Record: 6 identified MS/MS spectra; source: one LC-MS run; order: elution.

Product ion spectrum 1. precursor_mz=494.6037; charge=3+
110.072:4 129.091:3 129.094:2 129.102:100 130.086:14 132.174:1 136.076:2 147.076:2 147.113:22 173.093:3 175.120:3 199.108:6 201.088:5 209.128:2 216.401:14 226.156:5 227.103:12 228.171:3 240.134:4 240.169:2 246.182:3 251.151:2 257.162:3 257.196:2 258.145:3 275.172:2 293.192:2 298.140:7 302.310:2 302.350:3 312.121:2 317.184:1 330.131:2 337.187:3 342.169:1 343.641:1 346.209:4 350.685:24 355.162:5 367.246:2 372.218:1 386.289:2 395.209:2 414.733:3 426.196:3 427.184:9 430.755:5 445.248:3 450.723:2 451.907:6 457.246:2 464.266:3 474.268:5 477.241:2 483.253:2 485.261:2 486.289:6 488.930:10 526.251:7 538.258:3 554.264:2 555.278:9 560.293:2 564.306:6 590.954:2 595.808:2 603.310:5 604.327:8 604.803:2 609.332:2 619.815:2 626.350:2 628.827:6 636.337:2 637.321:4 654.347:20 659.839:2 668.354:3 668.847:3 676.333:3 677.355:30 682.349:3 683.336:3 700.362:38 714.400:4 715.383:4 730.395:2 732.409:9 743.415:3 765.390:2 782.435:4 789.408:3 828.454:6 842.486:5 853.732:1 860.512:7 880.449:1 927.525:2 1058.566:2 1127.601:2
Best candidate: KPEAEVKPEQAQK, 0.99
Bonds covered: 11 of 12; Measured neutral mass: 1480.789 Da
Fragment matches:
- 147.113: y1 +K
- 275.172: y2 +Q
- 346.209: y3 +A
- 474.268: y4 +Q
- 603.310: y5 +E
- 700.362: y6 +P
- 350.685: y6++
- 828.454: y7 +K
- 414.733: y7++
- 927.525: y8 +V
- 464.266: y8++
- 1127.601: y10 +AE
- 564.306: y10++
- 628.827: y11++ +E
- 677.355: y12++ +P
- 451.907: y12+++
- 226.156: b2 +KP
- 555.278: b5 +EAE
- 654.347: b6 +V
- 782.435: b7 +K
- 668.354: b12++
- 129.102: y1-H2O
- 130.086: y1-NH3
- 257.162: y2-H2O
- 258.145: y2-NH3
- 457.246: y4-NH3
- 682.349: y6-H2O
- 683.336: y6-NH3
- 342.169: y6-NH3++
- 668.847: y12-NH3++
- 209.128: b2-NH3
- 337.187: b3-H2O
- 636.337: b6-H2O
- 637.321: b6-NH3
- 560.293: b10-NH3++
- 595.808: b11-NH3++
- 659.839: b12-NH3++
- 626.350: a6
- 488.930: precursor-NH3+++
- 173.093: internal EA-CO
- 199.108: internal PE-CO
- 201.088: internal EA
- 227.103: internal PE
- 228.171: internal VK
- 298.140: internal PEA
- 312.121: internal EAE-H2O
- 330.131: internal EAE
- 355.162: internal PEQ
- 426.196: internal PEQA
- 427.184: internal PEAE
- 483.253: internal KPEQ
- 526.251: internal PEAEV

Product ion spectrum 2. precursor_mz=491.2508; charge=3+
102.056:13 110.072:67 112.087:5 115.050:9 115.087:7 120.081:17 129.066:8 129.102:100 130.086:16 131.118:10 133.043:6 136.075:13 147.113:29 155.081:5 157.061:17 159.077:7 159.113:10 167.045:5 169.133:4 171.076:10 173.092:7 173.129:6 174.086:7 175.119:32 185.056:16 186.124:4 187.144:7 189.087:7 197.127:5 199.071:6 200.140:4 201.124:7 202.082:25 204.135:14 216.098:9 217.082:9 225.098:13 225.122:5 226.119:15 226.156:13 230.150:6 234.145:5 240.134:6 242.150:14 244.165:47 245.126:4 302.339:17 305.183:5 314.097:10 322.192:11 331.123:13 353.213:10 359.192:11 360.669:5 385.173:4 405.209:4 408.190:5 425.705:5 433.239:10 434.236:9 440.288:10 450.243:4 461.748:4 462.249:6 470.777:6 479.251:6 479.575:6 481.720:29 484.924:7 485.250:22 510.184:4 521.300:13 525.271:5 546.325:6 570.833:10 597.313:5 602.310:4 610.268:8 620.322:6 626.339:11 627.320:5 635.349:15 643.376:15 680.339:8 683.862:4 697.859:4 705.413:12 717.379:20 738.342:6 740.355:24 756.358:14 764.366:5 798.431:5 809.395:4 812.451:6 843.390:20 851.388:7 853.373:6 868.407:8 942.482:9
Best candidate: QSDAKPQPSVEASK, 0.99
Bonds covered: 9 of 13; Measured neutral mass: 1470.731 Da
Fragment matches:
- 147.113: y1 +K
- 234.145: y2 +S
- 305.183: y3 +A
- 620.322: y6 +SVE
- 717.379: y7 +P
- 359.192: y7++
- 942.482: y9 +PQ
- 216.098: b2 +QS
- 331.123: b3 +D
- 627.320: b6 +AKP
- 129.102: y1-H2O
- 130.086: y1-NH3
- 602.310: y6-H2O
- 199.071: b2-NH3
- 314.097: b3-NH3
- 738.342: b7-NH3
- 485.250: precursor-H2O+++
- 102.056: immonium E

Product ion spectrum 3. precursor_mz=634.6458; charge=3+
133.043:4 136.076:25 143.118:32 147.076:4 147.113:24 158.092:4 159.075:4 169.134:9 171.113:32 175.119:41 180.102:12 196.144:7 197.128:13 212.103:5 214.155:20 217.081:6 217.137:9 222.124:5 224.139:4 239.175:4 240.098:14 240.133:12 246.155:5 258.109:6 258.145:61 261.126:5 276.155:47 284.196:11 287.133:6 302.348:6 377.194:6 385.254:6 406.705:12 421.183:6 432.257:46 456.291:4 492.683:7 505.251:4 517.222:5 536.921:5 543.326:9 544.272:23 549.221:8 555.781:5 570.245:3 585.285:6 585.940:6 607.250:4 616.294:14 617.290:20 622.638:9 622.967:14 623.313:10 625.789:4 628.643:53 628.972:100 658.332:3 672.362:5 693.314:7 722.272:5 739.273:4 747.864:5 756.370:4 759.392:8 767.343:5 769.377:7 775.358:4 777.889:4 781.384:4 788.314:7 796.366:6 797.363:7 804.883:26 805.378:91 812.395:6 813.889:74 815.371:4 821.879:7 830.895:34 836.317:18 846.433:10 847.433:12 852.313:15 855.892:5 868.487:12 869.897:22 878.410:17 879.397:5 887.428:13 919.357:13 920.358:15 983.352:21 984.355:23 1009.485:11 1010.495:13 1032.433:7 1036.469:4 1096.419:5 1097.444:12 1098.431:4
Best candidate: QLSEELDRRPTGEDEK, 0.99
Bonds covered: 8 of 15; Protein's organism: Giardia duodenalis; Measured neutral mass: 1900.916 Da
Fragment matches:
- 147.113: y1 +K
- 276.155: y2 +E
- 775.358: y7
- 544.272: y9++ +RR
- 658.332: y11++ +LD
- 830.895: y14++ +SEE
- 887.428: y15++ +L
- 815.371: b7
- 756.370: b13++
- 813.889: b14++ +D
- 878.410: b15++ +E
- 258.145: y2-H2O
- 821.879: y14-H2O++
- 224.139: b2-H2O
- 570.245: b5-NH3
- 797.363: b7-H2O
- 555.781: b9-NH3++
- 747.864: b13-NH3++
- 804.883: b14-H2O++
- 805.378: b14-NH3++
- 869.897: b15-NH3++
- 214.155: a2
- 628.643: precursor-H2O+++
- 628.972: precursor-NH3+++
- 159.075: internal TG
- 217.081: internal SE

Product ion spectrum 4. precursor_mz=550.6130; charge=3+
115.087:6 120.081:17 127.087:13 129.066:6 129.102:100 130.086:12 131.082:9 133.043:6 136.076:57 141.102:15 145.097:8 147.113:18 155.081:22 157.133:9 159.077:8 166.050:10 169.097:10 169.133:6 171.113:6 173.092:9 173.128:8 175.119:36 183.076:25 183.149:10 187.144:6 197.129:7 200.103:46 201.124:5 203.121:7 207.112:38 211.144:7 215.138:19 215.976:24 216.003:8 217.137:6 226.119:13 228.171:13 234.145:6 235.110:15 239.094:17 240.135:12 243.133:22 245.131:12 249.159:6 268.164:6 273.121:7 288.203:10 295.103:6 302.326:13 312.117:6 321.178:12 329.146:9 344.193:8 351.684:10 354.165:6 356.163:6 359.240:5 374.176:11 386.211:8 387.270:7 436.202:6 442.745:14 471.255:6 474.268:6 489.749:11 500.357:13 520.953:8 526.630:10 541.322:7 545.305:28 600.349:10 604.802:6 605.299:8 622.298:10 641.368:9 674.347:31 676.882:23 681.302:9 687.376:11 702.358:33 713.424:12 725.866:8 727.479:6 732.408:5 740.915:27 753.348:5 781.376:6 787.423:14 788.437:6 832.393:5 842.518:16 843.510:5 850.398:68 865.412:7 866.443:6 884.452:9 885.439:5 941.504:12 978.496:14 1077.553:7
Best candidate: AQELMVKPMSVDSSK, 0.99
Bonds covered: 12 of 14; Measured neutral mass: 1648.817 Da
Fragment matches:
- 147.113: y1 +K
- 234.145: y2 +S
- 321.178: y3 +S
- 436.202: y4 +D
- 622.298: y6 +SV
- 753.348: y7 +M
- 850.398: y8 +P
- 978.496: y9 +K
- 489.749: y9++
- 1077.553: y10 +V
- 604.802: y11++ +M
- 725.866: y13++ +EL
- 200.103: b2 +AQ
- 329.146: b3 +E
- 129.102: y1-H2O
- 130.086: y1-NH3
- 832.393: y8-H2O
- 781.376: y14-NH3++
- 183.076: b2-NH3
- 312.117: b3-NH3
- 356.163: internal ELM-H2O
- 374.176: internal ELM
- 605.299: y11++ isotope
Likely interfering peptide: SAGPLEADALR, charge 2, m/z 550.29; its peaks: b2 159.077, y1 175.119, y2 288.203, y3 359.240, y4 474.268, y5 545.305, y6 674.347, y9 941.504

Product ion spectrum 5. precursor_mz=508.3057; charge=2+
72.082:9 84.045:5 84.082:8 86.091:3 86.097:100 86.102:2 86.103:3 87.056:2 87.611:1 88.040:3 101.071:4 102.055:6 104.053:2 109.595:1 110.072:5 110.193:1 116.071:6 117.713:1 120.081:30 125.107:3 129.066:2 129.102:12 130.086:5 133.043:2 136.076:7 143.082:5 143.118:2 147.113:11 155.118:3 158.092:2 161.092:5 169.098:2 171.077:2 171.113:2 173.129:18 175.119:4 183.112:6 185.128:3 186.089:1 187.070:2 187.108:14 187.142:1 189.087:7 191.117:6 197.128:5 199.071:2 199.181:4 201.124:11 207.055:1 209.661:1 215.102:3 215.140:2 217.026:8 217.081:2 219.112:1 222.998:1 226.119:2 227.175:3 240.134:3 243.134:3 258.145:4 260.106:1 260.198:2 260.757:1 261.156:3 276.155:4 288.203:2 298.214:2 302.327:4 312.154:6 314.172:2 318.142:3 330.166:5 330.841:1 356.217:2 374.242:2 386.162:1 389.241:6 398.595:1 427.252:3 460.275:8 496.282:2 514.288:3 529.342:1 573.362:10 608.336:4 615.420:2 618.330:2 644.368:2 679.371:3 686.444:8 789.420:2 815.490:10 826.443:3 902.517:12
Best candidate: LSEILALEK, 0.99
Bonds covered: 8 of 8; Protein's organism: Giardia duodenalis; Measured neutral mass: 1014.597 Da
Fragment matches:
- 147.113: y1 +K
- 276.155: y2 +E
- 389.241: y3 +L
- 460.275: y4 +A
- 573.362: y5 +L
- 686.444: y6 +I
- 815.490: y7 +E
- 902.517: y8 +S
- 201.124: b2 +LS
- 330.166: b3 +E
- 129.102: y1-H2O
- 130.086: y1-NH3
- 258.145: y2-H2O
- 183.112: b2-H2O
- 312.154: b3-H2O
- 173.129: a2
- 185.128: internal LA
- 189.087: internal SE-CO
- 199.071: internal SE-H2O
- 199.181: internal IL-CO
- 215.140: internal EI-CO
- 217.081: internal SE
- 227.175: internal IL
- 243.134: internal EI
- 298.214: internal ILA
- 314.172: internal ALE
- 356.217: internal EIL
- 427.252: internal EILA
- 84.045: immonium E-H2O
- 84.082: immonium K-NH3
- 86.097: immonium L/I
- 102.055: immonium E

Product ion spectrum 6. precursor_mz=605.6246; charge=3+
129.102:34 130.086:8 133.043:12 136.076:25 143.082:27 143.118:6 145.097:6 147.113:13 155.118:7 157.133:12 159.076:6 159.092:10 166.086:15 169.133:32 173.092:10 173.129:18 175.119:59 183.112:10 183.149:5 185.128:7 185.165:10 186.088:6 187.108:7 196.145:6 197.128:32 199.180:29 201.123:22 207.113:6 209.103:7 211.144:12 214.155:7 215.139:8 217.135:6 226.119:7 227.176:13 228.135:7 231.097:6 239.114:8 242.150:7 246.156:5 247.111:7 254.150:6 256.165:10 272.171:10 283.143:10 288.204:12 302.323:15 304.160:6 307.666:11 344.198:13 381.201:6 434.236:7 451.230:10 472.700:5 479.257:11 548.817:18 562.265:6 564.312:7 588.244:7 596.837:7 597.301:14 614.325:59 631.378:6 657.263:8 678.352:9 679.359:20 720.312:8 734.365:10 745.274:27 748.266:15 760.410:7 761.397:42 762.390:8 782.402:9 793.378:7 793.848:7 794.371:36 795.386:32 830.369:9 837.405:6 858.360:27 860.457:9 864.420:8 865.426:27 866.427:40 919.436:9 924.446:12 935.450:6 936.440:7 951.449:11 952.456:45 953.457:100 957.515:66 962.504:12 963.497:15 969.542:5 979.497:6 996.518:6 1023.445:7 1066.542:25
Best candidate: AHM(ox)TAC(cam)GLPVFPQVDR, 0.99
Bonds covered: 8 of 15; Protein's organism: Giardia duodenalis; Measured neutral mass: 1813.852 Da
Fragment matches:
- 175.119: y1 +R
- 614.325: y5
- 307.666: y5++
- 761.397: y6 +F
- 381.201: y6++
- 860.457: y7 +V
- 957.515: y8 +P
- 479.257: y8++
- 564.312: y10++ +GL
- 209.103: b2 +AH
- 745.274: b7
- 858.360: b8 +L
- 597.301: y5-NH3
- 830.369: a8
- 344.198: internal PVF
- 133.043: immonium C(cam)

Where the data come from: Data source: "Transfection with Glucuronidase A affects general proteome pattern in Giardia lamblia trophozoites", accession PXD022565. Organism: Giardia duodenalis assemblage B. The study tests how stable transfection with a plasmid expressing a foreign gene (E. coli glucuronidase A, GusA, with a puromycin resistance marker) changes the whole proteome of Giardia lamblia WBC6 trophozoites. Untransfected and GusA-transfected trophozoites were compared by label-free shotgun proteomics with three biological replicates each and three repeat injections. Recorded for this sample: strain: WBC6; material: trophozoites; genotype: wild type (untransfected); medium: modified TYI-S-33. For digestion, trypsin was used. The fragmentation method was HCD, and the measurements were made on Q Exactive HF.